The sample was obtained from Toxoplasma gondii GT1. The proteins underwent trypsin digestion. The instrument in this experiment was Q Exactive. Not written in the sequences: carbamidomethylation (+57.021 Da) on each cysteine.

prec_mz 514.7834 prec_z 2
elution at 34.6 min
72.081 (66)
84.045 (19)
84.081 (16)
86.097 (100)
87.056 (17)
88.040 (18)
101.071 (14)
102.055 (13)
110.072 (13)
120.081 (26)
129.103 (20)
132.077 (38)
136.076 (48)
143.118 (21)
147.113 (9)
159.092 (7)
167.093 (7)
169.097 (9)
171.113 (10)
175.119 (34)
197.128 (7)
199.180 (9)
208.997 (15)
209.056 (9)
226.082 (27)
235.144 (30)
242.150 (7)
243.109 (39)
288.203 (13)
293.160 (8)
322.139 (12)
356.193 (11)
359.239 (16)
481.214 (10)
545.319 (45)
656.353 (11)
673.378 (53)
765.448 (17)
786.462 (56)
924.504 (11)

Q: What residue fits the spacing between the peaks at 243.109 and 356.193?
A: Delta = 113.084; match: leucine or isoleucine (L/I) (residue mass 113.084).

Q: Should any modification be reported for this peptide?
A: No, there is none to report.

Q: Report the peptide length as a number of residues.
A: The peptide has 8 residues.

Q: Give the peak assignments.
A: [(86.10, "imm. L/I"), (786.46, "y6"), (673.38, "y5"), (545.32, "y4"), (243.11, "b2"), (175.12, "y1"), (226.08, "b2-NH3"), (84.05, "imm. Q-NH3"), (87.06, "a1"), (359.24, "y3"), (101.07, "imm. Q"), (288.20, "y2"), (356.19, "b3"), (656.35, "y5-NH3"), (159.09, "imm. W"), (242.15, "QL internal")]

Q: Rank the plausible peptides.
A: NQLQWALR
Assignment confidence: high, 99%

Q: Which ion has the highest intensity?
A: m/z 86.097, ion imm. L/I, the immonium ion of leucine or isoleucine.

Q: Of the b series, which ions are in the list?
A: b2 and b3.

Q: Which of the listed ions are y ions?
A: y1, y2, y3, y4, y5 and y6.